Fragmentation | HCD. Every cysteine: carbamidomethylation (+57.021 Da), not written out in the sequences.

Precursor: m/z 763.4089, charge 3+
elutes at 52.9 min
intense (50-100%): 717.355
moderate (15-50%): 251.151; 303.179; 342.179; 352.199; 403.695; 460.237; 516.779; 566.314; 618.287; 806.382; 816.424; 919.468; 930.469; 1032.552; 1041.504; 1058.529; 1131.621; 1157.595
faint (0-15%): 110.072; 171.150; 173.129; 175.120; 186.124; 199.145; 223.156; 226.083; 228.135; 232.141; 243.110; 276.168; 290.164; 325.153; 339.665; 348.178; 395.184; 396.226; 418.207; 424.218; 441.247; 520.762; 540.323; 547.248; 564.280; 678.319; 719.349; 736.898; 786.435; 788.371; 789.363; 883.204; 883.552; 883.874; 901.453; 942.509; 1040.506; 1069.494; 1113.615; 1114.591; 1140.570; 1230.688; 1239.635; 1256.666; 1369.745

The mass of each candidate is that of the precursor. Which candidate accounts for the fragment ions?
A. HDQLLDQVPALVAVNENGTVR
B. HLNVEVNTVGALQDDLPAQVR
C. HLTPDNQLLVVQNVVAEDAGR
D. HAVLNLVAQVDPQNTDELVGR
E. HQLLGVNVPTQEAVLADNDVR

C, that is, HLTPDNQLLVVQNVVAEDAGR. b and y ion matches: 1 for A, 2 for B, 29 for C, 2 for D and 2 for E.

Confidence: 99%
Peak annotations: [(110.072, "H immonium"), (171.150, "internal VV-CO"), (175.120, "y(1)"), (199.145, "internal VV"), (223.156, "a(2)"), (228.135, "internal VQ"), (232.141, "y(2)"), (243.110, "internal NQ"), (251.151, "b(2)"), (303.179, "y(3)"), (339.665, "b(6)^2+"), (342.179, "internal VQN"), (352.199, "b(3)"), (395.184, "b(7)-NH3^2+"), (403.695, "b(7)^2+"), (418.207, "y(4)"), (441.247, "internal VVQN"), (460.237, "b(8)^2+"), (516.779, "b(9)^2+"), (520.762, "y(10)-H2O^2+"), (547.248, "y(5)"), (564.280, "b(5)"), (566.314, "b(10)^2+"), (618.287, "y(6)"), (678.319, "b(6)"), (717.355, "y(7)"), (736.898, "b(13)^2+"), (786.435, "b(14)^2+"), (788.371, "b(7)-H2O"), (789.363, "b(7)-NH3"), (806.382, "b(7)"), (816.424, "y(8)"), (901.453, "b(8)-H2O"), (919.468, "b(8)"), (930.469, "y(9)"), (1032.552, "b(9)"), (1041.504, "y(10)-NH3"), (1058.529, "y(10)"), (1113.615, "b(10)-H2O"), (1114.591, "b(10)-NH3"), (1131.621, "b(10)"), (1140.570, "y(11)-NH3"), (1157.595, "y(11)"), (1230.688, "b(11)"), (1239.635, "y(12)-NH3"), (1256.666, "y(12)"), (1369.745, "y(13)")]